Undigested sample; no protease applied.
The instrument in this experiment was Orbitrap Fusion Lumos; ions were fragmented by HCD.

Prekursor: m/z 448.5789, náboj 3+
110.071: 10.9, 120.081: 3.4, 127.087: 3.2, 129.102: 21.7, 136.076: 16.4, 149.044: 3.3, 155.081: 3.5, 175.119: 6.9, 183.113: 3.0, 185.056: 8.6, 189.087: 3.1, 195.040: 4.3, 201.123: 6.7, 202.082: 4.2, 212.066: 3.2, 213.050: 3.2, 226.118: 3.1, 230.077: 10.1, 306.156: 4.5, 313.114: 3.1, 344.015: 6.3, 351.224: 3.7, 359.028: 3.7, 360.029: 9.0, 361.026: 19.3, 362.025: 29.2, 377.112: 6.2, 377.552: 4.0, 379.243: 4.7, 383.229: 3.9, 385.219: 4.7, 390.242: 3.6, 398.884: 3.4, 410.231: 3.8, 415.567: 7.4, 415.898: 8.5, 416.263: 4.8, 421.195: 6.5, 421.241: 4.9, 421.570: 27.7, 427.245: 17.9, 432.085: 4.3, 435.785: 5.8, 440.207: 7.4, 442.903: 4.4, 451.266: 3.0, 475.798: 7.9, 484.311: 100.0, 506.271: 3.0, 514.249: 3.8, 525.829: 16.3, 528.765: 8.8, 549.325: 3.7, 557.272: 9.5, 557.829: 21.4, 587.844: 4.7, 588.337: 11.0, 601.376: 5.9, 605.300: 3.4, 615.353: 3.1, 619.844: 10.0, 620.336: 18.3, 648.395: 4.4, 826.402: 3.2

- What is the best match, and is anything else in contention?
  DNM[Oxidation]PLRGKQLR
Assignment confidence: 0.99
Could also be: nothing close

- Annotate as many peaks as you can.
  175.119 is y(1); 202.082 is a(2); 212.066 is b(2)-H2O; 213.050 is b(2)-NH3; 230.077 is b(2); 313.114 is b(3)-CH4SO; 377.112 is b(3); 379.243 is y(6)^2+; 416.263 is y(3); 427.245 is parent-CH4SO^3+; 435.785 is y(7)^2+; 442.903 is parent-NH3^3+; 475.798 is y(8)-NH3^2+; 484.311 is y(8)^2+; 525.829 is y(9)-CH4SO^2+; 528.765 is b(9)^2+; 557.829 is y(9)^2+; 601.376 is y(5)

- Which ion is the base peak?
  m/z: 484.311 | Ion: y(8)^2+ | Description: the last 8 residues (PLRGKQLR), charge 2+

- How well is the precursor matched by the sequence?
  Since the calculated m/z is 448.5786, the error works out to +0.7 ppm.

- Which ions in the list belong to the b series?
  b2, b3 and b9.

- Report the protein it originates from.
  Non-POU domain-containing octamer-binding protein (NONO, Q15233), residues 130 to 140.